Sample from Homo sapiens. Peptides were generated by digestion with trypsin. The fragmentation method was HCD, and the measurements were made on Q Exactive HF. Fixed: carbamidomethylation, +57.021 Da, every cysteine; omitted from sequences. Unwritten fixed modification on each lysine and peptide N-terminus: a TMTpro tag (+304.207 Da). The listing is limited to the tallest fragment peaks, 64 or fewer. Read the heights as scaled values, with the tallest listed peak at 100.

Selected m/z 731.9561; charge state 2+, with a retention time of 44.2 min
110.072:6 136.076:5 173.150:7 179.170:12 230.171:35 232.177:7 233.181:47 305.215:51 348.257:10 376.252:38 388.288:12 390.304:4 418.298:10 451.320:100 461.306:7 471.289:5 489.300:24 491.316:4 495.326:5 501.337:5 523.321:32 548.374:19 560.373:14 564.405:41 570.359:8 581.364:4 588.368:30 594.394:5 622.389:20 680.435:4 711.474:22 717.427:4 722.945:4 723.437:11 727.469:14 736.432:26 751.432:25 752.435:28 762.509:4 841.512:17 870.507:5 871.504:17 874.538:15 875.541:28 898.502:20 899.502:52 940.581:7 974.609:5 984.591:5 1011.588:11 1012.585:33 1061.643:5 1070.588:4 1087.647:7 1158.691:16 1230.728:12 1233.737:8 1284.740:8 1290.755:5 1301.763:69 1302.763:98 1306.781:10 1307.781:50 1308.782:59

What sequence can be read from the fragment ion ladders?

Precursor (2+) at m/z 731.9561: neutral mass 1461.898 Da.

y ions, from the C-terminus, starting at water plus a proton (19.018):
y1 451.320: +432.302 = K(+304.21)
y2 564.405: +113.085 = L/I
y3 727.469: +163.064 = Y
y4 841.512: +114.043 = N
y5 940.581: +99.069 = V
y6 1087.647: +147.066 = F
From the last y ion to the whole peptide (MH+): 375.26 = A with the terminal +304.21

b series, read from the N-terminus, beginning at a proton (1.007):
b1 376.252: +375.245 = A with the terminal +304.21
b2 523.321: +147.069 = F
b3 622.389: +99.068 = V
b4 736.432: +114.043 = N
b5 899.502: +163.070 = Y
b6 1012.585: +113.083 = L/I
Between the last b ion and the whole peptide (MH+ - H2O): 432.31 = K(+304.21)

Peptide match AFVNYLK; calc. mass 1461.884 Da. The masses do not tell L from I, so that choice is not read from the ladders.

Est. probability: 0.90
Peak assignments: 451.320 y1 | 899.502 b5 | 305.215 whole tag | 564.405 y2 | 376.252 b1 | 1012.585 b6 | 523.321 b2 | 736.432 b4 | 622.389 b3 | 841.512 y4 | 871.504 a5 | 727.469 y3 | 723.437 precursor-17^2 | 348.257 a1 | 1087.647 y6 | 940.581 y5 | 984.591 a6 | 594.394 a3 | 495.326 a2 | 136.076 imm. Y | 722.945 precursor-18^2